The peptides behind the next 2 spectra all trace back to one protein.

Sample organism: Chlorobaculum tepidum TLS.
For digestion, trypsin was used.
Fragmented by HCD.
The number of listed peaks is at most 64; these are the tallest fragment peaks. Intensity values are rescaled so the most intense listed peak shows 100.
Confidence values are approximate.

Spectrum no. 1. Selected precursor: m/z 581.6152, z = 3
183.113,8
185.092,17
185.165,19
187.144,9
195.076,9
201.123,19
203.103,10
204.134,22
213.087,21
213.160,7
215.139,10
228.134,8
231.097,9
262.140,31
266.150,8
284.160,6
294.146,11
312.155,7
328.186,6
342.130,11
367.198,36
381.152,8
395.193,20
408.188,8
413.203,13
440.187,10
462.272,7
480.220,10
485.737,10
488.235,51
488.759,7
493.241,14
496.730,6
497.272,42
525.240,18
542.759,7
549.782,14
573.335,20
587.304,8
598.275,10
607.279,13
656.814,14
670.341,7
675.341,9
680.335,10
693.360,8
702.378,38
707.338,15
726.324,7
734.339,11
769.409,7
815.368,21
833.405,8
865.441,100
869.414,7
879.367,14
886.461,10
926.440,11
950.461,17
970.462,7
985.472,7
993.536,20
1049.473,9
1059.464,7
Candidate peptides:
#1 ETVTVENHVM[Oxidation]VPEDK - very strong
Fragment matches:
mz,ion
203.103,a2+
213.087,b2-H2O+
231.097,b2+
262.140,y2+
312.155,b3-H2O+
342.130,internal-PED
381.152,internal-ENH
413.203,b4-H2O+
480.220,internal-VENH
485.737,y8++
488.235,y4+
542.759,y9++
587.304,y5+
598.275,y10-H2O++
607.279,y10++
656.814,y11++
670.341,y6-CH4SO+
675.341,y12-CH4SO++
707.338,y12++
734.339,y6+
769.409,y7-CH4SO+
833.405,y7+
970.462,y8+

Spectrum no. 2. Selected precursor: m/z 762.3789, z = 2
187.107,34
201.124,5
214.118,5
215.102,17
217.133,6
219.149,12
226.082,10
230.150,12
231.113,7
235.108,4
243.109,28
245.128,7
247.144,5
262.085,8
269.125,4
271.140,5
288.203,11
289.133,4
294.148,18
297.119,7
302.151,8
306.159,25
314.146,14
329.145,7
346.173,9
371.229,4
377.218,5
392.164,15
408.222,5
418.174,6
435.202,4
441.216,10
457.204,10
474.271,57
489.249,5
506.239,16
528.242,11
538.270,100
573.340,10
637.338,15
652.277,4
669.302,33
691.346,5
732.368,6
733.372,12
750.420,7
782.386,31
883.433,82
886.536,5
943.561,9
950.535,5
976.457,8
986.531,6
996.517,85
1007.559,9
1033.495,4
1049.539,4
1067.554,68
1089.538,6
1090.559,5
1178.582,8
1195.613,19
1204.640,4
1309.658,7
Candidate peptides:
#1 DVNQALTLYAEMR - very strong
Fragment matches:
mz,ion
187.107,a2+
214.118,internal-VN
215.102,b2+
235.108,internal-YA
243.109,internal-NQ
289.133,y2-NH3+
306.159,y2+
314.146,internal-NQA
329.145,b3+
418.174,y3-NH3+
435.202,y3+
457.204,b4+
506.239,y4+
528.242,b5+
652.277,y5-NH3+
669.302,y5+
782.386,y6+
883.433,y7+
996.517,y8+
1049.539,y9-H2O+
1067.554,y9+
1178.582,y10-NH3+
1195.613,y10+
1309.658,y11+
Likely also present: VGVNM[Oxidation]GSLIVPFM[Oxidation]K/2 at m/z 762.40, with y2+ 294.148, y3+ 441.216, y4+ 538.270, y5+ 637.338, y6+ 750.420, y8+ 950.535, b10+ 986.531, y9+ 1007.559

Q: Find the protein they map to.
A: Uncharacterized protein (CT0912, Q8KDY2).

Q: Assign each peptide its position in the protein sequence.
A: DVNQALTLYAEMR (34-46), ETVTVENHVMVPEDK (196-210).

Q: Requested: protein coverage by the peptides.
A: Sequence coverage is 9% (28 of 320 residues).